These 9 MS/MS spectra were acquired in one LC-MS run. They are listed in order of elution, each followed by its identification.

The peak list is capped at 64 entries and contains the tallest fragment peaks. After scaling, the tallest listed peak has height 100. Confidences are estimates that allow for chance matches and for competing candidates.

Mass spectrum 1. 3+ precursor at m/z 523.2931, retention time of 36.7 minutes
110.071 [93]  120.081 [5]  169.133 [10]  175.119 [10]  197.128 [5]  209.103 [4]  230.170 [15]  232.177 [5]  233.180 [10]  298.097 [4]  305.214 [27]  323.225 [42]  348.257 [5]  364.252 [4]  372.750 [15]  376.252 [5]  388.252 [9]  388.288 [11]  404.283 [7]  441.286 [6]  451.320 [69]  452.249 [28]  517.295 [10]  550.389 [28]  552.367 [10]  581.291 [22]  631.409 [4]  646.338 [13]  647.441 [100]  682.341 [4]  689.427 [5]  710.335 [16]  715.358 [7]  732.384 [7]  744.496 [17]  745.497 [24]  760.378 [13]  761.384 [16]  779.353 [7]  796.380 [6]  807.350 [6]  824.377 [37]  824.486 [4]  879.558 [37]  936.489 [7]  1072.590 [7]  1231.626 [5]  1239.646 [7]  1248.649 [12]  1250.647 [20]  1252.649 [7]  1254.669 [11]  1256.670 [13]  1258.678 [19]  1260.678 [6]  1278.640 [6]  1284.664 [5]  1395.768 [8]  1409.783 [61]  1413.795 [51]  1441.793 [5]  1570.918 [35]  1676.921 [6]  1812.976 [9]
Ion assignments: cleaved tag (305.214), y4(2+) (372.750), y1 (451.320), b1 (452.249), b2-64 (517.295), y2 (550.389), b2 (581.291), b3-64 (646.338), y3 (647.441), a3 (682.341), b3 (710.335), y4 (744.496), b4-64 (760.378), a4 (796.380), b4-17 (807.350), b4 (824.377)
Rank 1: (tmtpro)-M(ox)EENPPVK(tmtpro)
Match probability: 99%
Backbone bonds with an ion: 7 of 7
Organism: Rattus norvegicus

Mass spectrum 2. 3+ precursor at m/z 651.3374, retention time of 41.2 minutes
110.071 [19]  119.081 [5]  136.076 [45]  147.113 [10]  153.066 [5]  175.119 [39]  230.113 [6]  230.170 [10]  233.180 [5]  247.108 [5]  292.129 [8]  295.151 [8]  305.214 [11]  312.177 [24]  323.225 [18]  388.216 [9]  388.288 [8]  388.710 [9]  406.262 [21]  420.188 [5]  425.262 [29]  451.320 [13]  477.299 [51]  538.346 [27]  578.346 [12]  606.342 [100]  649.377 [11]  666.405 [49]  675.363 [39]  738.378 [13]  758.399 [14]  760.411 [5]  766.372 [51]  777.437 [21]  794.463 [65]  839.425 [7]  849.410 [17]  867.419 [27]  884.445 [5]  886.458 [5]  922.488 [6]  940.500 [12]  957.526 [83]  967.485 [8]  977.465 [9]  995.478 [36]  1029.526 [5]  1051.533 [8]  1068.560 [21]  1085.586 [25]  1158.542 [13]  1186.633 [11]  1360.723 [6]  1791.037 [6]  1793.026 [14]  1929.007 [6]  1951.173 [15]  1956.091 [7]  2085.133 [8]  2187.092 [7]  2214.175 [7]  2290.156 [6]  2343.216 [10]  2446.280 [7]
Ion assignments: imm. H (110.071), imm. Y (136.076), y1 (175.119), int. TQ (230.113), int. QY (292.129), y2-17 (295.151), cleaved tag (305.214), y2 (312.177), b1 (406.262), int. QYQ (420.188), y3 (425.262), b2 (477.299), y4 (538.346), a3 (578.346), b3 (606.342), y5-17 (649.377), y5 (666.405), a4 (738.378), b4 (766.372), y6-17 (777.437), y6 (794.463), a5 (839.425), b5-18 (849.410), b5 (867.419), y7-17 (940.500), y7 (957.526), a6 (967.485), b6-18 (977.465), b6 (995.478), y8-17 (1068.560), y8 (1085.586), b7 (1158.542), y9 (1186.633)
Rank 1: (tmtpro)-TAEC(cam)TQYQQILHR
Match probability: 99%
Backbone bonds with an ion: 12 of 12
Organism: Rattus norvegicus

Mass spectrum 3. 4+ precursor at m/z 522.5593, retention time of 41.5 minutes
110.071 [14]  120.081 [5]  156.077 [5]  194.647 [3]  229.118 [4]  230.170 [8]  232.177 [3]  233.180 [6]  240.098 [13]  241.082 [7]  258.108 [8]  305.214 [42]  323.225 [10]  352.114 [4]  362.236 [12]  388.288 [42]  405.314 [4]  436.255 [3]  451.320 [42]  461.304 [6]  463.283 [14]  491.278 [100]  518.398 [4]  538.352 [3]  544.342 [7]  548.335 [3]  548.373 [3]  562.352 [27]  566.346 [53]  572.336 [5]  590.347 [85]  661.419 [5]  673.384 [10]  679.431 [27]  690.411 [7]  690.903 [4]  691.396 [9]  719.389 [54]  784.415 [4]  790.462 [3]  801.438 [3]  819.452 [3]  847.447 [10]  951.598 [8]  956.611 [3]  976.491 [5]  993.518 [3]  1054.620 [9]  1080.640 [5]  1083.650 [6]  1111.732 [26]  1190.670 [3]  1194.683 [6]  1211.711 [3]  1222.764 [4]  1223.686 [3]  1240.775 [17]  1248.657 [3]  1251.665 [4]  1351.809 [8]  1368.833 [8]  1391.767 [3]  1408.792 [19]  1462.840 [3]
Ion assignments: int. EV (229.118), int. EQ-18 (240.098), int. EQ (258.108), cleaved tag (305.214), b1 (362.236), y1 (451.320), a2 (463.283), b2 (491.278), y2-18 (548.335), a3 (562.352), y2 (566.346), b3-18 (572.336), b3 (590.347), y3-18 (661.419), y3 (679.431), int. QEK(tmtpro) (690.411), a4 (691.396), b4 (719.389), y8-17(2+) (790.462), a5 (819.452), b5 (847.447), b6 (976.491), y4 (1111.732), y5-18 (1222.764), y5 (1240.775), y6-17 (1351.809), y6 (1368.833), b7-17 (1391.767), b7 (1408.792)
Rank 1: (tmtpro)-GEVEQEK(tmtpro)LDK(tmtpro)
Match probability: 99%
Backbone bonds with an ion: 9 of 9

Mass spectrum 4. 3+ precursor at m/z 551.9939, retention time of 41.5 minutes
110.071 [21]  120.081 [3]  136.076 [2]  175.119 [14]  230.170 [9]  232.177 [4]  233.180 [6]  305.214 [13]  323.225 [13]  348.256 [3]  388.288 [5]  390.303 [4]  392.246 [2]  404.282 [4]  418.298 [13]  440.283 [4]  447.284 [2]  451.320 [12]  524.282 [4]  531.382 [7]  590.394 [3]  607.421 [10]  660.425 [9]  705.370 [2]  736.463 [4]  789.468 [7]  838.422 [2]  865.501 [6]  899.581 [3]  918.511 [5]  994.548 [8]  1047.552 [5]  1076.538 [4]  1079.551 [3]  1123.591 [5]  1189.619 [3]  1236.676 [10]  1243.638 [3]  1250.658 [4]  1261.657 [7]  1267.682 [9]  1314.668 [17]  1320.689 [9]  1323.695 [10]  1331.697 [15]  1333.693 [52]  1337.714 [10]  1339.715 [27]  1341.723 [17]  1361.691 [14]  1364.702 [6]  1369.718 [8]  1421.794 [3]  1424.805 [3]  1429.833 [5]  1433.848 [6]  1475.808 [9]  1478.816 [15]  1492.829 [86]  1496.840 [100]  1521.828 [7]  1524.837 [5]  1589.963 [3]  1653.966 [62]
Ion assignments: y1 (175.119), cleaved tag (305.214), a1 (390.303), b1 (418.298), b2 (531.382), y2-17 (590.394), y2 (607.421), b3 (660.425), y3 (736.463), b4 (789.468), y4 (865.501), b5 (918.511), y5 (994.548), b6 (1047.552), y6 (1123.591), y7 (1236.676), parent (1653.966)
Rank 1: (tmtpro)-LLEEEEK(tmtpro)R
Match probability: 90%
Backbone bonds with an ion: 7 of 7
Organism: Rattus norvegicus

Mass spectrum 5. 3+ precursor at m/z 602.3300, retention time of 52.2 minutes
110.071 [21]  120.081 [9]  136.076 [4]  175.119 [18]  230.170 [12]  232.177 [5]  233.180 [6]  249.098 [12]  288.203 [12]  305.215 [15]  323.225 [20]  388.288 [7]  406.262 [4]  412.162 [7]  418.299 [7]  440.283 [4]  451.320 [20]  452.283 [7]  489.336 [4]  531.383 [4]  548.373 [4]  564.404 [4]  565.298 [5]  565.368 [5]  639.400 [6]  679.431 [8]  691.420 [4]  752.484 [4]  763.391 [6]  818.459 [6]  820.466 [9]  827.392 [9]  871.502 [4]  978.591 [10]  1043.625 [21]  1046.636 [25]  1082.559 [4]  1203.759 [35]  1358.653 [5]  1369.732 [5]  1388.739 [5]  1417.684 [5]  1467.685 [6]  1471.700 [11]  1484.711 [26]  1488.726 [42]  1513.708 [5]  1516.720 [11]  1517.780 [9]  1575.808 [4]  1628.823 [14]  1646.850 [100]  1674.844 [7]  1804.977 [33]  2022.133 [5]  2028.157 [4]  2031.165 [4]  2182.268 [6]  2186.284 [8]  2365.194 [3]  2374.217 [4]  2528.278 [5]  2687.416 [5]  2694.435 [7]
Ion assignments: imm. F (120.081), y1 (175.119), y2 (288.203), cleaved tag (305.215), b2 (565.298), b4 (827.392), y5 (978.591), y8 (1369.732), b6 (1388.739), b7 (1517.780), parent (1804.977)
Rank 1: (tmtpro)-MEFDEK(tmtpro)ELR
Match probability: 90%
Backbone bonds with an ion: 6 of 8
Organism: Rattus norvegicus

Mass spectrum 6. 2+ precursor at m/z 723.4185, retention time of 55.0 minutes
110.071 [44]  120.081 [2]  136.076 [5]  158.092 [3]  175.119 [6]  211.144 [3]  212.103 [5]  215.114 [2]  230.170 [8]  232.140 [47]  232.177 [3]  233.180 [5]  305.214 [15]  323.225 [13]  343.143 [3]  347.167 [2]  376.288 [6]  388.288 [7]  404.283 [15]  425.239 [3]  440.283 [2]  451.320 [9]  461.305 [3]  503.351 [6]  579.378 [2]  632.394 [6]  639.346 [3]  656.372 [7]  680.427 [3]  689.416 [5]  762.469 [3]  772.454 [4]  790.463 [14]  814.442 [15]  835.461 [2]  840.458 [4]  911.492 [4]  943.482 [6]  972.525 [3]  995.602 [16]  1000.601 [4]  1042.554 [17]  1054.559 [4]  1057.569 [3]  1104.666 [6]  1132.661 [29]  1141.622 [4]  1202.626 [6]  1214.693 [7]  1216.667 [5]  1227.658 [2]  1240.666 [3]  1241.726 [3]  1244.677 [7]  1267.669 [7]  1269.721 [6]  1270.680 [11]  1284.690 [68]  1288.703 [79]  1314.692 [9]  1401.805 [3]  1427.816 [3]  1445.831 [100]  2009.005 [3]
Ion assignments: y1-17 (158.092), y1 (175.119), y2-17 (215.114), y2 (232.140), cleaved tag (305.214), y3 (347.167), a1 (376.288), b1 (404.283), int. PLVD (425.239), b2 (503.351), b3 (632.394), y6-17 (639.346), y6 (656.372), b4 (689.416), a5 (762.469), b5-18 (772.454), b5 (790.463), y8 (814.442), y9 (943.482), b7 (1000.601), y10 (1042.554), b9 (1214.693), parent (1445.831)
Rank 1: (tmtpro)-VVEGTPLVDGR
Match probability: 99%
Backbone bonds with an ion: 9 of 10
Organism: Rattus norvegicus

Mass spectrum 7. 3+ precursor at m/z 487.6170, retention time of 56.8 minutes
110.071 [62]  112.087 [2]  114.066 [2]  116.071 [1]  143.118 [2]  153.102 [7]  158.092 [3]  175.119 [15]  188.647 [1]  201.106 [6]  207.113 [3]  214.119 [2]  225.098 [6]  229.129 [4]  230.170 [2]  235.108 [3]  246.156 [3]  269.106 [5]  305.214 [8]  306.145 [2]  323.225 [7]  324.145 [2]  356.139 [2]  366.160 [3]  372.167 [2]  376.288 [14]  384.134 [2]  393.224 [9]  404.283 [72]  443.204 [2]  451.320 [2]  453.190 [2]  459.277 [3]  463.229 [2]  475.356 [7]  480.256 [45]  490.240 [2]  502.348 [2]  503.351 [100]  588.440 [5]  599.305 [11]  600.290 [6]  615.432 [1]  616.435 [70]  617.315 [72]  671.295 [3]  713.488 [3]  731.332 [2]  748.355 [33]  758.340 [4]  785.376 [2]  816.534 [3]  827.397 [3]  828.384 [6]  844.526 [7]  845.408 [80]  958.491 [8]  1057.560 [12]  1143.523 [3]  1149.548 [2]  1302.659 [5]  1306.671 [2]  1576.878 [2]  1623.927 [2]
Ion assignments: imm. H (110.071), imm. R-17 (112.087), y1-17 (158.092), y1 (175.119), int. SF-28 (207.113), int. HS (225.098), y2-17 (229.129), int. SF (235.108), y2 (246.156), int. MH (269.106), cleaved tag (305.214), int. SFA (306.145), int. MHS (356.139), int. PMH (366.160), int. HSF (372.167), a1 (376.288), y3 (393.224), b1 (404.283), int. HSFA (443.204), int. PMHS (453.190), y4-17 (463.229), a2 (475.356), y4 (480.256), b2 (503.351), a3 (588.440), y5-18 (599.305), y5-17 (600.290), b3 (616.435), y5 (617.315), int. PMHSFA (671.295), b4 (713.488), y6-17 (731.332), y6 (748.355), a5 (816.534), y7-18 (827.397), y7-17 (828.384), b5 (844.526), y7 (845.408), y8 (958.491), y9 (1057.560)
Rank 1: (tmtpro)-VVLPMHSFAR
Match probability: 99%
Backbone bonds with an ion: 9 of 9
Organism: Rattus norvegicus

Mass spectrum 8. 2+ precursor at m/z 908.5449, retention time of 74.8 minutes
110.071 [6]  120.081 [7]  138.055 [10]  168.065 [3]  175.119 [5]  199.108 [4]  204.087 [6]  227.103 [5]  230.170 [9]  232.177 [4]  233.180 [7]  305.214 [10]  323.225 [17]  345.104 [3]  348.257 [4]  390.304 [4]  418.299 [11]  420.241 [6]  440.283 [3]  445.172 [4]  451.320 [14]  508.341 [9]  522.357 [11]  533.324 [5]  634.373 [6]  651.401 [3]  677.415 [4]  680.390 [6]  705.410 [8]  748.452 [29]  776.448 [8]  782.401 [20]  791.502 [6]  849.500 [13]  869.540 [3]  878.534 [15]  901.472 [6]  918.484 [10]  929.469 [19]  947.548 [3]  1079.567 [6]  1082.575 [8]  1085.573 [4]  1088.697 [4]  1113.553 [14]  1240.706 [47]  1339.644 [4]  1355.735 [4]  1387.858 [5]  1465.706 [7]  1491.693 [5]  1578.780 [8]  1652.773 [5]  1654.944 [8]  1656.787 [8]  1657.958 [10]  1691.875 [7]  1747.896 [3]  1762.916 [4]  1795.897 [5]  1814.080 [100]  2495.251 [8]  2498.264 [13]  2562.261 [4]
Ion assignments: imm. F (120.081), cleaved tag (305.214), a1 (390.304), b1 (418.299), y1 (451.320), y2 (522.357), y5 (869.540), b6 (947.548)
Rank 1: (tmtpro)-LQSSNIFTVAK(tmtpro)
Match probability: 90%
Backbone bonds with an ion: 4 of 10
Organism: Rattus norvegicus

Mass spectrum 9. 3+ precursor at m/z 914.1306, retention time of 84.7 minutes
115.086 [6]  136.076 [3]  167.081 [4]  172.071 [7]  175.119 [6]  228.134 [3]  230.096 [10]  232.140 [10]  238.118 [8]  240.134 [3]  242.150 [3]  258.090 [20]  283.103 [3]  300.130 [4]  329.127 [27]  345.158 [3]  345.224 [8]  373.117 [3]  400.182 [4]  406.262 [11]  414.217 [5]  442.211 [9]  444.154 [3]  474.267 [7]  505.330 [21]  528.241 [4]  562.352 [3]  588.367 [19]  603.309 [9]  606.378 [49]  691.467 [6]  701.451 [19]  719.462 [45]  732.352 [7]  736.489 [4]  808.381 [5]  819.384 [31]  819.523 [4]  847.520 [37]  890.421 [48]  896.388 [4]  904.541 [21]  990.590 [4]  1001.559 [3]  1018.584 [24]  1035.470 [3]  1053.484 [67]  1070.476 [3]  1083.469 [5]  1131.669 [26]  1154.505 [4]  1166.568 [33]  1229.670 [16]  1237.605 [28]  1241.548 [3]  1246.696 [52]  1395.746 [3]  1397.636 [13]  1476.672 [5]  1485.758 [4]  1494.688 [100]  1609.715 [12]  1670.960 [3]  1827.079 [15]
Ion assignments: imm. Y (136.076), int. GN (172.071), y1 (175.119), int. NL (228.134), int. PC(cam)-28 (230.096), y2 (232.140), int. LQ (242.150), int. PC(cam) (258.090), int. QGN (300.130), int. PC(cam)A (329.127), int. C(cam)AL (345.158), y3 (345.224), int. DPC(cam) (373.117), int. GNLD (400.182), b1 (406.262), int. PC(cam)AL (442.211), int. DPC(cam)A (444.154), y4 (474.267), b2 (505.330), b3-18 (588.367), y5 (603.309), b3 (606.378), a4 (691.467), b4-18 (701.451), b4 (719.462), y6 (732.352), y7 (819.384), a5 (819.523), b5 (847.520), y8 (890.421), b6 (904.541), a7 (990.590), b7-17 (1001.559), b7 (1018.584), y9-18 (1035.470), y9 (1053.484), b8 (1131.669), y10 (1166.568), b9-17 (1229.670), y11 (1237.605), b9 (1246.696), y12 (1397.636), y13-18 (1476.672), b11-18 (1485.758), y13 (1494.688), y14 (1609.715)
Rank 1: (tmtpro)-TVTLQGNLDPC(cam)ALYASEEEIGR
Match probability: 99%
Backbone bonds with an ion: 21 of 21
Organism: Rattus norvegicus

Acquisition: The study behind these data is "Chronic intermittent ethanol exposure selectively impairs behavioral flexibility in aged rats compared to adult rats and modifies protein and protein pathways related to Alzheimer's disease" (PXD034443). organism=Rattus norvegicus. Digest: trypsin. What were the spectra measured on? Q Exactive HF.